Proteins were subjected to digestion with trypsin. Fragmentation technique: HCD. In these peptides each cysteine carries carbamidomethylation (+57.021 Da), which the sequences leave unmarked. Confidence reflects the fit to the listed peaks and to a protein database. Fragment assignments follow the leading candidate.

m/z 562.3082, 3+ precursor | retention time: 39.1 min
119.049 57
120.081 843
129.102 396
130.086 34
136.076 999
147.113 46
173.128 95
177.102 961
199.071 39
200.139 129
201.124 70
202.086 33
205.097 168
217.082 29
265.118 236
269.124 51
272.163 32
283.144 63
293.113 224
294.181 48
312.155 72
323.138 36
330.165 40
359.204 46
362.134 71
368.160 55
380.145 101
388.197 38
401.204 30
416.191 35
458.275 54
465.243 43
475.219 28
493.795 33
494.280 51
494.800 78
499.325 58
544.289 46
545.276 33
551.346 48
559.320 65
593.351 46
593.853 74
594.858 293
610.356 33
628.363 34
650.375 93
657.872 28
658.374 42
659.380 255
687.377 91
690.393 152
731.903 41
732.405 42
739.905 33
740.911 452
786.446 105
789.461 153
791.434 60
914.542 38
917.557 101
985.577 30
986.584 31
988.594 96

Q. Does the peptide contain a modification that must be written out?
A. None.

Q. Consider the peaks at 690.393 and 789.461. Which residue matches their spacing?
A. The two peaks differ by 99.068; this matches valine (V), residue mass 99.068.

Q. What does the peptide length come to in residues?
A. 15 residues.

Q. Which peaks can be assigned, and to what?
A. y_1 (147.113); y_2 (294.181); y_4 (465.243); y_6 (690.393); y_7 (789.461); y_8 (917.557); y_9 (988.594); y_9++ (494.800); y_10++ (551.346); y_11++ (594.858); y_12++ (659.380); y_13++ (740.911); y_13+++ (494.280); b_2 (205.097); b_3 (368.160); y_1-H2O (129.102); y_1-NH3 (130.086); y_5-NH3 (545.276); y_12-H2O++ (650.375); y_13-H2O++ (731.903); y_13-NH3++ (732.405); a_2 (177.102); internal SL-CO (173.128); internal ES-H2O (199.071); internal AK (200.139); internal SL (201.124); internal ES (217.082); internal YE-CO (265.118); internal PGN (269.124); internal SLA (272.163); internal YE (293.113); internal ESL-H2O (312.155); internal ESL (330.165); internal YES-H2O (362.134); internal YES (380.145); internal ESLA (401.204); internal PGNF (416.191); imm F (120.081); imm Y (136.076)

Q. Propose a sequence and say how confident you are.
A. GFYESLAKVKPGNFK - high